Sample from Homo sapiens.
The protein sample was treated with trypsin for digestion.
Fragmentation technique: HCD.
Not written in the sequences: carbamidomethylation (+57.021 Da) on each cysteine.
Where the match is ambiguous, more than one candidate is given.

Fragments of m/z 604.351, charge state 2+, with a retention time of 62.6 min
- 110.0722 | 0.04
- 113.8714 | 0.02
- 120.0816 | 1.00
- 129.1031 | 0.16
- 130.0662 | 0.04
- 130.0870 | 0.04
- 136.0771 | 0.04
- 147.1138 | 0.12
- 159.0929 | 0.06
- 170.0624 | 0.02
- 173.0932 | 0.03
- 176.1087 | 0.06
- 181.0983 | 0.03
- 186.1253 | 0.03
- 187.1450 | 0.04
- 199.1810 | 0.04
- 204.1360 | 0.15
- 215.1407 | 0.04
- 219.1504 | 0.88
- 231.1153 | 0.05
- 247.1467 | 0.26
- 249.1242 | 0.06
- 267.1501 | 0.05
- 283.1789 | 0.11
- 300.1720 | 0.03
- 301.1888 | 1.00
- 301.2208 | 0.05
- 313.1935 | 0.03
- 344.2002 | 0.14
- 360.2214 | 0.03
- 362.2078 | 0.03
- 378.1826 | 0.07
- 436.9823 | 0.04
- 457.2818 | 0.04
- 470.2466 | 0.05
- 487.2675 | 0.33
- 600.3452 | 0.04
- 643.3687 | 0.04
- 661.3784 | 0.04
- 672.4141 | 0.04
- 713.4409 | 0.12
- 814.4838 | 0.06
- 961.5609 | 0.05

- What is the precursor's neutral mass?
  1206.687 Da, where the mass equals 2 times (m/z − 1.00728).

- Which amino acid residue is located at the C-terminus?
  Residue: lysine (K).

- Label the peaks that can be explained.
  y1 147.1138
y2 204.1360
y3 301.1888
y4 487.2675
y5 600.3452
y6 713.4409
y7 814.4838
y8 961.5609
b2 247.1467
y1-H2O 129.1031
y1-NH3 130.0870
y2-H2O 186.1253
y3-H2O 283.1789
y4-NH3 470.2466
a2 219.1504
internal TL-CO 187.1450
internal TL 215.1407
internal FT-H2O 231.1153
internal FT 249.1242
internal LW 300.1720
internal FTL-H2O 344.2002
internal FTL 362.2078
imm. F 120.0816
imm. W 159.0929

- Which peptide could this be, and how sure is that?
  VFFTLLWPGK (99%)

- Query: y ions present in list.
  y1, y2, y3, y4, y5, y6, y7 and y8.

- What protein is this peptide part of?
  NXPE family member 3 (NXPE3, Q969Y0), residues 171 to 180.

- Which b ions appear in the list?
  b2.